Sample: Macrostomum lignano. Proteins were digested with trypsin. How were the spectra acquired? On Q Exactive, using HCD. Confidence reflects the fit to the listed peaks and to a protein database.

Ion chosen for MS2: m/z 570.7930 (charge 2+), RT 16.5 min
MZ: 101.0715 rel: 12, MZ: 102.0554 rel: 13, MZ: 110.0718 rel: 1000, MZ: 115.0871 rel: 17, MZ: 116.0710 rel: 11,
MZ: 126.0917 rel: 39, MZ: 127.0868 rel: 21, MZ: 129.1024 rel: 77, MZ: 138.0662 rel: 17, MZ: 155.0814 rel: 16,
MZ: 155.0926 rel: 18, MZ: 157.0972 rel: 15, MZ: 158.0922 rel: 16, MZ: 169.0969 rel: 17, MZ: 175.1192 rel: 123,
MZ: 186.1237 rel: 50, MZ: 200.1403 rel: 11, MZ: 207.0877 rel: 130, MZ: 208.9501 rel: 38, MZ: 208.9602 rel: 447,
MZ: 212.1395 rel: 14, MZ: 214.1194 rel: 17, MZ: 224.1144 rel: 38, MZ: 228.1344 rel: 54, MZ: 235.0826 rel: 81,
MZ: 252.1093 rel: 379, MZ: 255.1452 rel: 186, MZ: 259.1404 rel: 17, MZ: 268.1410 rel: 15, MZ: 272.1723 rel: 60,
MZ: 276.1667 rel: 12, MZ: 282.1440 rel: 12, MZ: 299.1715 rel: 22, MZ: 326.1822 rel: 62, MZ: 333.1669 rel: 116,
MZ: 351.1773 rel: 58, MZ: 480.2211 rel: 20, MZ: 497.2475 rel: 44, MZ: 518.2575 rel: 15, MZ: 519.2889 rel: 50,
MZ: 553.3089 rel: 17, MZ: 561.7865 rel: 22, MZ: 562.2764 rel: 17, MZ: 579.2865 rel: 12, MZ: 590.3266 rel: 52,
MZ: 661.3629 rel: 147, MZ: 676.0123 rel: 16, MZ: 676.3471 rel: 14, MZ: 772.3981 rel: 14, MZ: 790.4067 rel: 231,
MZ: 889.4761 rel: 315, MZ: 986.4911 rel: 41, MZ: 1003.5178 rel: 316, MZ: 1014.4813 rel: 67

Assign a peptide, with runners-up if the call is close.
HNVEAASGVTR [0.99]

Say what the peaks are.
102.0554 immonium E | 110.0718 immonium H | 129.1024 internal GV-28 | 157.0972 internal GV | 158.0922 y1-17 | 175.1192 y1 | 186.1237 internal NV-28 | 214.1194 internal NV | 224.1144 a2 | 235.0826 b2-17 | 252.1093 b2 | 259.1404 y2-17 | 276.1667 y2 | 333.1669 b3-18 | 351.1773 b3 | 480.2211 b4 | 519.2889 y5 | 561.7865 prec-18^2+ | 562.2764 prec-17^2+ | 590.3266 y6 | 661.3629 y7 | 772.3981 y8-18 | 790.4067 y8 | 889.4761 y9 | 986.4911 y10-17 | 1003.5178 y10